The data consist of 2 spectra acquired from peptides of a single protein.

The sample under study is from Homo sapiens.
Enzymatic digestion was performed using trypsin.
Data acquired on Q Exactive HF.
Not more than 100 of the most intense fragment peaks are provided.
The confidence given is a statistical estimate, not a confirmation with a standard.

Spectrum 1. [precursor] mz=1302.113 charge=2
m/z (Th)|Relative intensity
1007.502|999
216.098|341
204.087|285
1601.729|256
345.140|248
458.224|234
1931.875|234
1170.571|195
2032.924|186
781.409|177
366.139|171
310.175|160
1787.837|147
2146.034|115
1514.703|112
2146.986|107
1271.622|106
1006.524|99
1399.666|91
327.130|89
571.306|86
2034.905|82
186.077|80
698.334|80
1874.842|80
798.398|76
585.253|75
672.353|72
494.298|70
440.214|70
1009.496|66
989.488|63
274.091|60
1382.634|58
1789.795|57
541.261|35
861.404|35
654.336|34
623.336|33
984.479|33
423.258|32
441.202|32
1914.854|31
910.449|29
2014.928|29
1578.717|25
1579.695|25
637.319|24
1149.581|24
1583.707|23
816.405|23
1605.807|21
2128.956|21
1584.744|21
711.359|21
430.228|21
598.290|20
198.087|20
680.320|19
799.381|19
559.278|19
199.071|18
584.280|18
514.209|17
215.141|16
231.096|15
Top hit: NTEILTGSWSDQTYPEGTQ[Deamidated]AIYK (99%)
Fragment annotation:
- b2-H2O, 198.087
- b2-NH3, 199.071
- b2, 216.098
- TE internal, 231.096
- y2, 310.175
- b3-H2O, 327.130
- b3, 345.140
- y3, 423.258
- a4, 430.228
- b4-H2O, 440.214
- b4-NH3, 441.202
- b4, 458.224
- y4, 494.298
- b5, 571.306
- PEGTQ[Deamidated]A internal, 585.253
- y5, 623.336
- b6-H2O, 654.336
- b6, 672.353
- b7-H2O, 711.359
- y7, 781.409
- b8-H2O, 798.398
- b8-NH3, 799.381
- b8, 816.405
- y8, 910.449
- b9-H2O, 984.479
- y9-H2O, 989.488
- y9, 1007.502
- y10, 1170.571
- y11, 1271.622
- y12-NH3, 1382.634
- y12, 1399.666
- y13, 1514.703
- b14-H2O, 1578.717
- b14-NH3, 1579.695
- y14-H2O, 1583.707
- y14, 1601.729
- y15, 1787.837
- y16, 1874.842
- y17-NH3, 1914.854
- y17, 1931.875
- y18-H2O, 2014.928
- y18, 2032.924
- y19-NH3, 2128.956

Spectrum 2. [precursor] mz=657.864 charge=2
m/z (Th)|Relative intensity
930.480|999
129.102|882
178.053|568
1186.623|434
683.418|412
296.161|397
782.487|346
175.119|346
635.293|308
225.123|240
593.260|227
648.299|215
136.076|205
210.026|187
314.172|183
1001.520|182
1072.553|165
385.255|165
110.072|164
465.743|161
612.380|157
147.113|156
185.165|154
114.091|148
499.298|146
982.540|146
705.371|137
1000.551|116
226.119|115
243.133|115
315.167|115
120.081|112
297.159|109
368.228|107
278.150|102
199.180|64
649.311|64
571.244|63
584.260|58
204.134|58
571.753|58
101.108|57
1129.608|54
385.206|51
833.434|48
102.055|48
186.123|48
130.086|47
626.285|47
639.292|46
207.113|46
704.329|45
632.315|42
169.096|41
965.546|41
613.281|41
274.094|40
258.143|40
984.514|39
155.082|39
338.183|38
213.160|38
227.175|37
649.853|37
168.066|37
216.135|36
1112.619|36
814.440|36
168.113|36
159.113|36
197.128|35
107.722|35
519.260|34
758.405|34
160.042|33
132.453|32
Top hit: KGEW[Dioxidation]VALNPLR (90%)
Fragment annotation:
- a1, 101.108
- immonium E, 102.055
- b2-H2O, 168.113
- b2-NH3, 169.096
- y1, 175.119
- b2, 186.123
- b3-H2O, 297.159
- b3, 315.167
- y3-NH3, 368.228
- y3, 385.255
- b8^2+, 465.743
- y4, 499.298
- y5, 612.380
- b5, 632.315
- y6, 683.418
- y7, 782.487
- b8, 930.480
- y8, 1000.551
- y9, 1129.608
- y10, 1186.623

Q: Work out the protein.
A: Complement factor H (CFH, P08603).

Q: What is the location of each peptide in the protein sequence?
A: NTEILTGSWSDQTYPEGTQAIYK (29-51), KGEWVALNPLR (68-78).

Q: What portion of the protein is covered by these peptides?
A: 34/1231 residues (3%).